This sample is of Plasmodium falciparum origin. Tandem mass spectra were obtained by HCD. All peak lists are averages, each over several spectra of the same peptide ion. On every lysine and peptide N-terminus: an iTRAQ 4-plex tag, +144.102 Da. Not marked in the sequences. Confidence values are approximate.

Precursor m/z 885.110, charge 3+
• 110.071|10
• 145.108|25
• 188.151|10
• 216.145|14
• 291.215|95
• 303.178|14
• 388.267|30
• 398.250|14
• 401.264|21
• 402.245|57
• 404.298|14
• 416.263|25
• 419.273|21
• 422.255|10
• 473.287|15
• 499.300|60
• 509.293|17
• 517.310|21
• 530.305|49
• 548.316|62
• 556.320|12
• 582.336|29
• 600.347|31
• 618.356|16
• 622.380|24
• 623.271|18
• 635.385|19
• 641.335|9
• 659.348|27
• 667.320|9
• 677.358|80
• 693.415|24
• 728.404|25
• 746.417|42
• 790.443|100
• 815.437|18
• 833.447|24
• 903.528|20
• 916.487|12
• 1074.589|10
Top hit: ASLTTQSTSNNTNDGNILEEQK
Confidence: near certain
Mods: only the fixed ones
Molecular formula: C102[13C]6H181N31[15N]2O44
Calculated monoisotopic mass: 2652.3082 Da
Explained intensity: 83%
Bond coverage: 15 of 21
Order taken from the database: T8-D14
Peak annotations:
m/z 145.11: whole tag
m/z 188.15: a1
m/z 216.15: b1
m/z 291.22: y1
m/z 303.18: b2
m/z 388.27: a3
m/z 398.25: b3-H2O
m/z 401.26: y2-H2O
m/z 402.25: y2-NH3
m/z 416.26: b3
m/z 419.27: y2
m/z 499.30: b4-H2O
m/z 509.29: y7²⁺
m/z 517.31: b4
m/z 530.31: y3-H2O
m/z 548.32: y3
m/z 600.35: b5-H2O
m/z 618.36: b5
m/z 659.35: y4-H2O
m/z 677.36: y4
m/z 728.40: b6-H2O
m/z 746.42: b6
m/z 790.44: y5
m/z 815.44: b7-H2O
m/z 833.45: b7
m/z 903.53: y6
m/z 916.49: b8-H2O
m/z 1074.59: y8